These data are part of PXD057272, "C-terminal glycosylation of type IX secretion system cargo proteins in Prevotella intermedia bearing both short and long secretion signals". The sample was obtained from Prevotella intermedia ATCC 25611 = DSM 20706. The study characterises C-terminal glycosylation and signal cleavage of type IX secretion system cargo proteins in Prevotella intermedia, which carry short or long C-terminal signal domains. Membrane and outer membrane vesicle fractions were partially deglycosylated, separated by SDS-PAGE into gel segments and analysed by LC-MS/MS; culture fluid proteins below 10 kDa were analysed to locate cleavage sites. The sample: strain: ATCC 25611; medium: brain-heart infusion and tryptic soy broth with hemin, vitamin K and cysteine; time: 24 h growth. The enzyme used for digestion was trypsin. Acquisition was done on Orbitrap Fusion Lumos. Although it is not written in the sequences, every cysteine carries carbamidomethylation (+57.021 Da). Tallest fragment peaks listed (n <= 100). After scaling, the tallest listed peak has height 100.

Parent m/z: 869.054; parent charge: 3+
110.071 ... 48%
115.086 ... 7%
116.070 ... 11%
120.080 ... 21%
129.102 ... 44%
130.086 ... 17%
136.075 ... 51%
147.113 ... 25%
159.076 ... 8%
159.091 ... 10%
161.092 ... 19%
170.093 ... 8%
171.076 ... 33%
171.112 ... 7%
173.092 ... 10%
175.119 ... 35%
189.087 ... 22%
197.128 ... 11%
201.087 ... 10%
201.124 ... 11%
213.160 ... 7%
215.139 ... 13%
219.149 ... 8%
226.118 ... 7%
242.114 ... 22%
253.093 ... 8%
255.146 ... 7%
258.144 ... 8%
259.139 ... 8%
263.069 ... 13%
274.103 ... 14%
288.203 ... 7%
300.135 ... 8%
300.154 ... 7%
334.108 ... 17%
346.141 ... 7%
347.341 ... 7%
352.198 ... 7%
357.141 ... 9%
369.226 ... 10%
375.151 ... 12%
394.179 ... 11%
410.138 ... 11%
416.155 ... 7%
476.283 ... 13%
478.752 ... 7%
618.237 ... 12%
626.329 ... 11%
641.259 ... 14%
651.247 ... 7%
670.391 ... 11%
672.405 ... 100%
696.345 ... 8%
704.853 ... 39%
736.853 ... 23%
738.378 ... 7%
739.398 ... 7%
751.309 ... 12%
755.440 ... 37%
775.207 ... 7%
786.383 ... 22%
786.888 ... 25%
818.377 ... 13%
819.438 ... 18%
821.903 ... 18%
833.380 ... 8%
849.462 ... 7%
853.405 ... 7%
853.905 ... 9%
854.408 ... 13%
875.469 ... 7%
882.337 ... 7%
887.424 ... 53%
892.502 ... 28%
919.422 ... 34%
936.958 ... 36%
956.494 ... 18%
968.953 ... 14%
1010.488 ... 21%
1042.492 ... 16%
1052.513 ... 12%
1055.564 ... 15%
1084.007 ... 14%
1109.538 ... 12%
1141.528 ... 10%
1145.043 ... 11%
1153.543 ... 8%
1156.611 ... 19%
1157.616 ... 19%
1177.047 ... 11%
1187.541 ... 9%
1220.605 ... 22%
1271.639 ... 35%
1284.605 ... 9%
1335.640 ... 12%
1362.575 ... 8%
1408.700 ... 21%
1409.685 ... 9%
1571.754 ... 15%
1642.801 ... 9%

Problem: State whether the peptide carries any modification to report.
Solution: Modified: yes (oxidation on M5 and oxidation on M16).

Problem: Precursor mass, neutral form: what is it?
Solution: 2604.140 Da, found by subtracting 1.00728 from the m/z and multiplying the difference by 3.

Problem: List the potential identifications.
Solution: TSADM[Oxidation]FVMAYHDTYHM[Oxidation]PVSITR (confidence 99%)

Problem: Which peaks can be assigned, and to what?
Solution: 175.119 is y1 +R; 476.283 is y4 +SIT; 672.405 is y6 +PV; 819.438 is y7 +M[Oxidation]; 956.494 is y8 +H; 478.752 is y8²⁺; 1220.605 is y10 +TY; 1335.640 is y11 +D; 736.853 is y12²⁺ +H; 818.377 is y13²⁺ +Y; 853.905 is y14²⁺ +A; 919.422 is y15²⁺ +M; 968.953 is y16²⁺ +V; 1042.492 is y17²⁺ +F; 189.087 is b2 +TS; 375.151 is b4 +AD; 259.139 is y2-NH3; 755.440 is y7-CH4SO; 892.502 is y8-CH4SO; 1055.564 is y9-CH4SO; 1156.611 is y10-CH4SO; 1271.639 is y11-CH4SO; 1408.700 is y12-CH4SO; 704.853 is y12-CH4SO²⁺; 1571.754 is y13-CH4SO; 786.383 is y13-CH4SO²⁺; 1642.801 is y14-CH4SO; 821.903 is y14-CH4SO²⁺; 887.424 is y15-CH4SO²⁺; 936.958 is y16-CH4SO²⁺; 1010.488 is y17-CH4SO²⁺; 171.076 is b2-H2O; 242.114 is b3-H2O; 357.141 is b4-H2O; 651.247 is b6-H2O; 161.092 is a2; 274.103 is internal SAD; 334.108 is internal ADM[Oxidation]; 394.179 is internal M[Oxidation]FV; 410.138 is internal DM[Oxidation]F; 416.155 is internal YHD; 110.071 is imm(H); 120.080 is imm(F); 136.075 is imm(Y); 786.888 is y13-CH4SO²⁺ M+1; 854.408 is y14²⁺ M+1; 1157.616 is y10-CH4SO M+1

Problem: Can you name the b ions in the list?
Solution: b2 and b4.

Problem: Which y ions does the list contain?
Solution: y1, y4, y6, y7, y8, y10, y11, y12, y13, y14, y15, y16 and y17.